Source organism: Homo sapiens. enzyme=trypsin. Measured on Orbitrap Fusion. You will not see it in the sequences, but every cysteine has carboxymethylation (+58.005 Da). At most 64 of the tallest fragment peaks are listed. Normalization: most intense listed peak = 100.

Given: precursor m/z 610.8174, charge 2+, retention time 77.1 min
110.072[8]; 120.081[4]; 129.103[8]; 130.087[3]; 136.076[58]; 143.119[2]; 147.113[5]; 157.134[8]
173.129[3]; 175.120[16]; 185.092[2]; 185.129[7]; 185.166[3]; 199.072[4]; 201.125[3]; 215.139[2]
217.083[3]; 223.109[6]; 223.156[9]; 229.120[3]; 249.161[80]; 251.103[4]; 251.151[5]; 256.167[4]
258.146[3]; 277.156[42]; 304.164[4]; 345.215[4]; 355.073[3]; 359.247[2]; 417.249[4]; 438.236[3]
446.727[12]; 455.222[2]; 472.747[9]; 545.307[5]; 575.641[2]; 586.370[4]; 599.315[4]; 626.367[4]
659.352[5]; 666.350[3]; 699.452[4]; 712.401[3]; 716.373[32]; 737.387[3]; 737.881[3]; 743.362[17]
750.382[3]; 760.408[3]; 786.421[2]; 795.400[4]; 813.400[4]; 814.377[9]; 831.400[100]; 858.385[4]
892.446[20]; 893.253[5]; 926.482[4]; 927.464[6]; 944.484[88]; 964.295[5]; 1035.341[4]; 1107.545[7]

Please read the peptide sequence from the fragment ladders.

The 2+ precursor ion, m/z 610.8174, has neutral mass 1219.620 Da.

The y-ion series, read from the C-terminus, with a start of 19.018 (water plus a proton):
y1 175.120: +156.102 = R
y2 304.164: +129.044 = E
y3 417.249: +113.085 = L/I
y4 545.307: +128.058 = Q
y5 659.352: +114.045 = N
y6 716.373: +57.021 = G
y7 831.400: +115.027 = a gap consistent with D
y8 944.484: +113.084 = L/I
y9 1107.545: +163.061 = Y
From the last y ion to the whole peptide (MH+): 113.08 = L/I

Result: LYL<115.027>GNQLER, incomplete where a mass is shown. Read L as L or I.

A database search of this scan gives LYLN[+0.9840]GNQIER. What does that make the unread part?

115.027 = N[+0.9840] (calculated 115.027)
Calculated mass 1219.620 Da; observed 1219.620 Da.

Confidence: very strong
Labelled peaks: 136.076 [imm. Y]; 175.120 [y1]; 201.125 [internal LN[+0.9840]-CO]; 229.120 [internal LN[+0.9840]]; 249.161 [a2]; 277.156 [b2]; 304.164 [y2]; 417.249 [y3]; 472.747 [y8^2]; 545.307 [y4]; 659.352 [y5]; 716.373 [y6]; 814.377 [y7-NH3]; 831.400 [y7]; 926.482 [y8-H2O]; 927.464 [y8-NH3]; 944.484 [y8]; 1107.545 [y9]